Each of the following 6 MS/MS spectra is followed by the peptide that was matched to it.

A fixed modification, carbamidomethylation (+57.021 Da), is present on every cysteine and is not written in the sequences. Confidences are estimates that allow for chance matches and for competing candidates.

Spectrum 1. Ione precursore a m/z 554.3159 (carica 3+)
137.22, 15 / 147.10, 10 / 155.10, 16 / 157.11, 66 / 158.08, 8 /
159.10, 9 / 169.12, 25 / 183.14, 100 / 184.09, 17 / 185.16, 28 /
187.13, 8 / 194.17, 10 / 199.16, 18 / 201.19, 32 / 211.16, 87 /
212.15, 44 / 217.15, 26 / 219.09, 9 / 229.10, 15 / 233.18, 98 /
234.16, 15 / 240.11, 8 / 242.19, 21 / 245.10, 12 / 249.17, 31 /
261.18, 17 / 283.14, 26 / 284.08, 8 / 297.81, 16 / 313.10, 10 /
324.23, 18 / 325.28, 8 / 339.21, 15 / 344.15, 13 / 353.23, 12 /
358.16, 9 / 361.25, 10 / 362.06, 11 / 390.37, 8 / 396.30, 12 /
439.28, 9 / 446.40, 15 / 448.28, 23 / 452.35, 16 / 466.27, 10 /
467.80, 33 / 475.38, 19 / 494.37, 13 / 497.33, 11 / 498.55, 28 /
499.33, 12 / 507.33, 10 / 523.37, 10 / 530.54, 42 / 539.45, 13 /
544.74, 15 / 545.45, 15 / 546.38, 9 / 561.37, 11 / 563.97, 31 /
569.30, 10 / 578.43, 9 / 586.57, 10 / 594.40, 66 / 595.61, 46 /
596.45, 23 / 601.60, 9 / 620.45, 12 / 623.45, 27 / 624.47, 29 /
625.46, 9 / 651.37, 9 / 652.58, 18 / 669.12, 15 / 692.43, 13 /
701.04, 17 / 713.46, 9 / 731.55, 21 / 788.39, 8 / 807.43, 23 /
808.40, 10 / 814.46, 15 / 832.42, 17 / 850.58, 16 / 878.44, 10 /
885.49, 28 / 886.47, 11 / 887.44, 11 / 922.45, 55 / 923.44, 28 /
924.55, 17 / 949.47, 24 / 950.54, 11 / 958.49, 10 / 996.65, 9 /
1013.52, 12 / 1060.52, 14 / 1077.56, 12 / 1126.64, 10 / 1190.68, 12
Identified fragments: 155.10 [y1]; 283.14 [y3]; 396.30 [y4]; 497.33 [y5]; 249.17 [y5 2+]; 594.40 [y6]; 731.55 [y7]; 878.44 [y8]; 949.47 [y9]; 475.38 [y9 2+]; 1077.56 [y10]; 539.45 [y10 2+]; 1190.68 [y11]; 652.58 [y12 2+]; 701.04 [y13 2+]; 467.80 [y13 3+]; 261.18 [b2]; 358.16 [b3]; 194.17 [y2-H2O]; 233.18 [a2]; 950.54 [y9 13C]
ID: LFPLIQAM(+15.99)HPTLAGK(+8.01), probability 99%

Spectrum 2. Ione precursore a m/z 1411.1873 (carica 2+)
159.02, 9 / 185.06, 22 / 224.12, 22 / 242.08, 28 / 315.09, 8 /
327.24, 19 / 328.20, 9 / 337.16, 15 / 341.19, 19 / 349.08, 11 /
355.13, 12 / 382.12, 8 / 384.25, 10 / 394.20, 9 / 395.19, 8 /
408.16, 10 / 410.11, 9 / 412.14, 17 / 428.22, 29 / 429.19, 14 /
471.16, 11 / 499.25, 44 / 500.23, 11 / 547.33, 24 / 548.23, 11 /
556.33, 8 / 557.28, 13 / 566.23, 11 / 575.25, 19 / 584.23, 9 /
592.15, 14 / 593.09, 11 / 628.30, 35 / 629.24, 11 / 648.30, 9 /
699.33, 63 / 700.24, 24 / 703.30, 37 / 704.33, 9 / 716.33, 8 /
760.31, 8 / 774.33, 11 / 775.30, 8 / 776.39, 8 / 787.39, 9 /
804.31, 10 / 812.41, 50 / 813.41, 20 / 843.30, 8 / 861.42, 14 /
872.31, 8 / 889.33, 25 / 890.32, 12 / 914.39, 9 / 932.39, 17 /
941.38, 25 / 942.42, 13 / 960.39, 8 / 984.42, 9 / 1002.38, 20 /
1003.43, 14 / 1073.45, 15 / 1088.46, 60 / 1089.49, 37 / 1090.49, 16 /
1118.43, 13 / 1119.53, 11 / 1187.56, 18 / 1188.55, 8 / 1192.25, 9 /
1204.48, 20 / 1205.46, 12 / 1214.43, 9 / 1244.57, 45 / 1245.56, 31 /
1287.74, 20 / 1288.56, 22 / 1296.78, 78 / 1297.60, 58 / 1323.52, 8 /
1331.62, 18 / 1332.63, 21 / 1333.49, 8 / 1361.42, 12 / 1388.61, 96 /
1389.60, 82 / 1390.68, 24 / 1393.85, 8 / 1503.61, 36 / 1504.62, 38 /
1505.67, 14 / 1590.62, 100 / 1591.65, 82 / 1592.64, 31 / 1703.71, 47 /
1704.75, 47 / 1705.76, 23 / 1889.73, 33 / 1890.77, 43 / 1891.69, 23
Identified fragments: 185.06 [y1]; 341.19 [y3]; 428.22 [y4]; 499.25 [y5]; 628.30 [y6]; 699.33 [y7]; 812.41 [y8]; 941.38 [y9]; 1088.46 [y10]; 1187.56 [y11]; 1244.57 [y12]; 1331.62 [y13]; 1388.61 [y14]; 1503.61 [y15]; 1590.62 [y16]; 1703.71 [y17]; 1889.73 [y18]; 1296.78 [y25 2+]; 384.25 [b5]; 471.16 [b6]; 584.23 [b7]; 804.31 [b9]; 932.39 [b10]; 1118.43 [b11]; 410.11 [y4-H2O]; 843.30 [y17-H2O 2+]; 1287.74 [y25-H2O 2+]; 566.23 [b7-H2O]; 914.39 [b10-H2O]; 1214.43 [b12-NH3]; 556.33 [a7]; 500.23 [y5 13C]; 629.24 [y6 13C]; 700.24 [y7 13C]; 813.41 [y8 13C]; 942.42 [y9 13C]; 1089.49 [y10 13C]; 1119.53 [b11 13C]; 1188.55 [y11 13C]; 1245.56 [y12 13C]; 1389.60 [y14 13C]; 1504.62 [y15 13C]; 1591.65 [y16 13C]; 1704.75 [y17 13C]; 1890.77 [y18 13C]
ID: SAAPGSLGYQWLSDGSGVFEIAEASGVR(+10.01), probability 99%

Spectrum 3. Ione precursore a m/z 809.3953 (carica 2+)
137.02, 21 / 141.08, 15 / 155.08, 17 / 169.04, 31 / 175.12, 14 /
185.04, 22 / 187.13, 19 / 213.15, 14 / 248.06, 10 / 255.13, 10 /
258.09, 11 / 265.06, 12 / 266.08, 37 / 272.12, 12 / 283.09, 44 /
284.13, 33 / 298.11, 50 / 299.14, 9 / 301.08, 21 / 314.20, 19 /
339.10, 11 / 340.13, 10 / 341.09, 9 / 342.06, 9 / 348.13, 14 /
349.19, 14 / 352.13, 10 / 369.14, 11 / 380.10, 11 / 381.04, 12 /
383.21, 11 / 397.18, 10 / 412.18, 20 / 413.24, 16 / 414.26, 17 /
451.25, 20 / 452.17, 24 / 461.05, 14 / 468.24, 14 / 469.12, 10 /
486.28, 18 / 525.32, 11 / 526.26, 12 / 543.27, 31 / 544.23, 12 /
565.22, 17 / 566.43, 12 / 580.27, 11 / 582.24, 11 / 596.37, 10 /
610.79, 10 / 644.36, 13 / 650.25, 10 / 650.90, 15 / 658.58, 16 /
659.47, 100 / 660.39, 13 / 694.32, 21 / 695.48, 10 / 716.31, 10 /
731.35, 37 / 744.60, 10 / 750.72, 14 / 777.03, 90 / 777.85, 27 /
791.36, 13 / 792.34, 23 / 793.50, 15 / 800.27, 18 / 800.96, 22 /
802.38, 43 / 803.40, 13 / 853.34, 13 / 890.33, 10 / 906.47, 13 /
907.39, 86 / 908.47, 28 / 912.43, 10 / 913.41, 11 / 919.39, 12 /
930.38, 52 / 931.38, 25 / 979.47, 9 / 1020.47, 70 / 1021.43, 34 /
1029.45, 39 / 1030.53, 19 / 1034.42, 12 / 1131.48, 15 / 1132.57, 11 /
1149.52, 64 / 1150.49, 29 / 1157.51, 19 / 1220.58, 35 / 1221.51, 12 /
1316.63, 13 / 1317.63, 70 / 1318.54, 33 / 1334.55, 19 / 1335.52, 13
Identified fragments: 155.08 [y1]; 565.22 [y4]; 694.32 [y5]; 907.39 [y7]; 1020.47 [y8]; 1149.52 [y9]; 1220.58 [y10]; 1317.63 [y11]; 659.47 [y11 2+]; 716.31 [y12 2+]; 187.13 [b2]; 301.08 [b3]; 469.12 [b5]; 1334.55 [b12]; 266.08 [y2-H2O]; 169.04 [b2-H2O]; 283.09 [b3-H2O]; 380.10 [b4-H2O]; 381.04 [b4-NH3]; 452.17 [b5-NH3]; 580.27 [b6-H2O]; 906.47 [b9-H2O]; 1316.63 [b12-H2O]; 800.27 [p-H2O 2+]; 695.48 [y5 13C]; 908.47 [y7 13C]; 1021.43 [y8 13C]; 1150.49 [y9 13C]; 1221.51 [y10 13C]; 1318.54 [y11 13C]; 1335.52 [b12 13C]
ID: EGNPAEINVER(+10.01)DEK(+8.01), probability 99%

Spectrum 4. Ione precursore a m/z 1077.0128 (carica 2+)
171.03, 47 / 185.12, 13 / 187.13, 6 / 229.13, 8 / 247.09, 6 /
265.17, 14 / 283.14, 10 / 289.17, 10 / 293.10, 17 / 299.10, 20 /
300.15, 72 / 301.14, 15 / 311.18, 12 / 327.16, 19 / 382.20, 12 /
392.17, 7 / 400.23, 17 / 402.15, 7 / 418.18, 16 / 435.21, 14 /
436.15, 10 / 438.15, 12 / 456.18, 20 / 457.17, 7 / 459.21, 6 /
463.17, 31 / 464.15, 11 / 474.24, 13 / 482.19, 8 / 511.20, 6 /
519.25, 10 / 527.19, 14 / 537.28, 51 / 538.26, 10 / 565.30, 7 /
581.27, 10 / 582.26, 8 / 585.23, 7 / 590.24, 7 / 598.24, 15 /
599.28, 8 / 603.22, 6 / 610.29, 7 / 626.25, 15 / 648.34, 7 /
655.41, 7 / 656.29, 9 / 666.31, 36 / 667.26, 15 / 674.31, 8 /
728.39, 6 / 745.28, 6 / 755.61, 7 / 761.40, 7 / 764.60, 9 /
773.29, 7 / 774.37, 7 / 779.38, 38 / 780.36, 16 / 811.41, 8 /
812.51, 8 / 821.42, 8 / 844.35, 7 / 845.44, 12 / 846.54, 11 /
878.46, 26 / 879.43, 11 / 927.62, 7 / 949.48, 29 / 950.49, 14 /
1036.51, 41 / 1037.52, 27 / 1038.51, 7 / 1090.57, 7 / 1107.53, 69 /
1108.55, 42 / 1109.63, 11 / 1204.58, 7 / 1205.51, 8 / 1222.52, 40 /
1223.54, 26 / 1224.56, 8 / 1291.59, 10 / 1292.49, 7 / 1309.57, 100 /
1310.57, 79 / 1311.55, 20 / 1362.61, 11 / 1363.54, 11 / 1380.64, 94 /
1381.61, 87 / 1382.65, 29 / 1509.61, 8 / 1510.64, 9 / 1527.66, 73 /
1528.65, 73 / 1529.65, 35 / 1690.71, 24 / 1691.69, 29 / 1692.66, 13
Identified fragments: 185.12 [y1]; 299.10 [y2]; 400.23 [y3]; 537.28 [y4]; 666.31 [y5]; 779.38 [y6]; 878.46 [y7]; 949.48 [y8]; 1036.51 [y9]; 1107.53 [y10]; 1222.52 [y11]; 1309.57 [y12]; 655.41 [y12 2+]; 1380.64 [y13]; 1527.66 [y14]; 764.60 [y14 2+]; 1690.71 [y15]; 927.62 [y16 2+]; 171.03 [b2]; 300.15 [b3]; 463.17 [b4]; 626.25 [b5]; 773.29 [b6]; 844.35 [b7]; 382.20 [y3-H2O]; 648.34 [y5-H2O]; 761.40 [y6-H2O]; 1090.57 [y10-NH3]; 1205.51 [y11-NH3]; 1291.59 [y12-H2O]; 1362.61 [y13-H2O]; 1510.64 [y14-NH3]; 283.14 [b3-NH3]; 435.21 [a4]; 598.24 [a5]; 745.28 [a6]; 519.25 [y4-H2O or y9 2+]; 464.15 [b4 13C]; 538.26 [y4 13C]; 667.26 [y5 13C]; 780.36 [y6 13C]; 879.43 [y7 13C]; 950.49 [y8 13C]; 1037.52 [y9 13C]; 1108.55 [y10 13C]; 1223.54 [y11 13C]; 1310.57 [y12 13C]; 1381.61 [y13 13C]; 1528.65 [y14 13C]; 1691.69 [y15 13C]
ID: AVEYYFASDASAVIEHTNR(+10.01), probability 99%

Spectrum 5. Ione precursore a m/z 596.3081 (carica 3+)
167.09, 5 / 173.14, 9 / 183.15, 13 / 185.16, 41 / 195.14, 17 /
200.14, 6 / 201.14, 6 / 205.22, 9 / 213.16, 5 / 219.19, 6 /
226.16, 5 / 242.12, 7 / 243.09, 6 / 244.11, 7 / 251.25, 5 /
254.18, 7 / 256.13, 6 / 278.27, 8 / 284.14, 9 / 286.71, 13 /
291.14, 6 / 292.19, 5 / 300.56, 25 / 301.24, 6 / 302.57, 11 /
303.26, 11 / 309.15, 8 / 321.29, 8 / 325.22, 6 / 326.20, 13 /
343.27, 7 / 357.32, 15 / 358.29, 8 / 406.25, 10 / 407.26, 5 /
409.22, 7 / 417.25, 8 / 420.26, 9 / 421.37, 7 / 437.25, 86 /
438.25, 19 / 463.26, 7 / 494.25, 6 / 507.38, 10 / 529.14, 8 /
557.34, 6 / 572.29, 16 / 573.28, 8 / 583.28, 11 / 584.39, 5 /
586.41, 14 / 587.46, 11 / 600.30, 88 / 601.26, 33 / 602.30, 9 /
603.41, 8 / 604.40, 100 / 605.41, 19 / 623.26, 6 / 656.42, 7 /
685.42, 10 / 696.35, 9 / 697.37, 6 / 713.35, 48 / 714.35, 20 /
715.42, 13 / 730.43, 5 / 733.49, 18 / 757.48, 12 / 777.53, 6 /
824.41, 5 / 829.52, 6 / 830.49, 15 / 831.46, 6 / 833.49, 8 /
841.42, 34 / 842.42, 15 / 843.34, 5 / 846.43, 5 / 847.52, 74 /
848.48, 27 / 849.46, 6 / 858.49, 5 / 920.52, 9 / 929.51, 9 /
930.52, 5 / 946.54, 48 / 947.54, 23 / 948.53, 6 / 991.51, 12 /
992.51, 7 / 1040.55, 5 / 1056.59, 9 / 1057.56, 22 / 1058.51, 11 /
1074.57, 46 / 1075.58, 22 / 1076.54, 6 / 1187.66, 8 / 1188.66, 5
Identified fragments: 185.16 [y1]; 321.29 [y2]; 507.38 [y3]; 254.18 [y3 2+]; 604.40 [y4]; 733.49 [y5]; 847.52 [y6]; 946.54 [y7]; 1074.57 [y8]; 1187.66 [y9]; 195.14 [b2]; 309.15 [b3]; 437.25 [b4]; 219.19 [b4 2+]; 600.30 [b5]; 713.35 [b6]; 357.32 [b6 2+]; 841.42 [b7]; 586.41 [y4-H2O]; 829.52 [y6-H2O]; 830.49 [y6-NH3]; 929.51 [y7-NH3]; 1056.59 [y8-H2O]; 1057.56 [y8-NH3]; 291.14 [b3-H2O]; 420.26 [b4-NH3]; 696.35 [b6-NH3]; 824.41 [b7-NH3]; 409.22 [a4]; 572.29 [a5]; 685.42 [a6]; 583.28 [b5-NH3 or b10-H2O 2+]; 438.25 [b4 13C]; 601.26 [b5 13C]; 605.41 [y4 13C]; 714.35 [b6 13C]; 831.46 [y6-NH3 13C]; 842.42 [b7 13C]; 848.48 [y6 13C]; 930.52 [y7-NH3 13C]; 947.54 [y7 13C]; 1058.51 [y8-NH3 13C]; 1075.58 [y8 13C]; 1188.66 [y9 13C]
ID: HGNQYIQVNEPWK(+8.01)R(+10.01), probability 99%

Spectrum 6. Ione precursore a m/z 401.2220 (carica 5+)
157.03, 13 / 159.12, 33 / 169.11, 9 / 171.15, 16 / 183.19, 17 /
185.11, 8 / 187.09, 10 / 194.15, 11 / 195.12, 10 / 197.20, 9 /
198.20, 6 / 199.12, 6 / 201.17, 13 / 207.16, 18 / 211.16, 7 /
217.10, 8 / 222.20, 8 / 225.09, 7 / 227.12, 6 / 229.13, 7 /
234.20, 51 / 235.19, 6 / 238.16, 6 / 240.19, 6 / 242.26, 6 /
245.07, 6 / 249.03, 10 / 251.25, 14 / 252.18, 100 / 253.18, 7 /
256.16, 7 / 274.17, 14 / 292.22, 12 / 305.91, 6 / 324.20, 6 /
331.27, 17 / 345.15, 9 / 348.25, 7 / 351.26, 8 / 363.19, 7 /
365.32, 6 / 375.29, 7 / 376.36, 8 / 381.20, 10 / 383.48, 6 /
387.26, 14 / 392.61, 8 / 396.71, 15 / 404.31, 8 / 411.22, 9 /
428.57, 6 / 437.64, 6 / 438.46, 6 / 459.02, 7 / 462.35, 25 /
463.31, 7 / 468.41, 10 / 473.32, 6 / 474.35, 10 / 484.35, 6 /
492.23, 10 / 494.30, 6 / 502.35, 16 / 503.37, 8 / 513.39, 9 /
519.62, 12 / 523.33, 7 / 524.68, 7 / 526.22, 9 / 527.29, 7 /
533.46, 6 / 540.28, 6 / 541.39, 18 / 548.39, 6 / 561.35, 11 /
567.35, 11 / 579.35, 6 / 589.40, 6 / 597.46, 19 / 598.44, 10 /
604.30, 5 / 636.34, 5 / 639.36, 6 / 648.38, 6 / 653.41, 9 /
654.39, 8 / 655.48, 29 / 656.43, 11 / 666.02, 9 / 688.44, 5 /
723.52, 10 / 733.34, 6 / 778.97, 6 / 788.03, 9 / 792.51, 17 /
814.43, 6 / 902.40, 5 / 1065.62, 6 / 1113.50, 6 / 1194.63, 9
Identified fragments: 252.18 [y2]; 365.32 [y3]; 183.19 [y3 2+]; 462.35 [y4]; 598.44 [y5]; 655.48 [y6]; 792.51 [y7]; 1065.62 [y9]; 533.46 [y9 2+]; 1194.63 [y10]; 666.02 [y11 2+]; 723.52 [y12 2+]; 788.03 [y13 2+]; 171.15 [b2]; 234.20 [y2-H2O]; 348.25 [y3-NH3]; 159.12 [imm(W)]; 463.31 [y4 13C]; 656.43 [y6 13C]
ID: GITGVEDK(+8.01)ESWHGK(+8.01)PLPK(+8.01), probability 99%

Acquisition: The specimen is from Homo sapiens. Human Hsp90β phosphorylation at two linker serines was measured in cultured cell lines by targeted mass spectrometry, and compared across stresses, drugs and cellular compartments. Wild type and a non-phosphorylatable double alanine mutant were also compared for interacting proteins. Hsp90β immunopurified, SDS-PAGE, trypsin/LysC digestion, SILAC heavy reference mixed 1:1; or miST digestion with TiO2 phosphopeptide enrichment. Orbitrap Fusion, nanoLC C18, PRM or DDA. Instrument: Orbitrap Fusion. Fragment masses are of low resolution, good to about 0.5 m/z.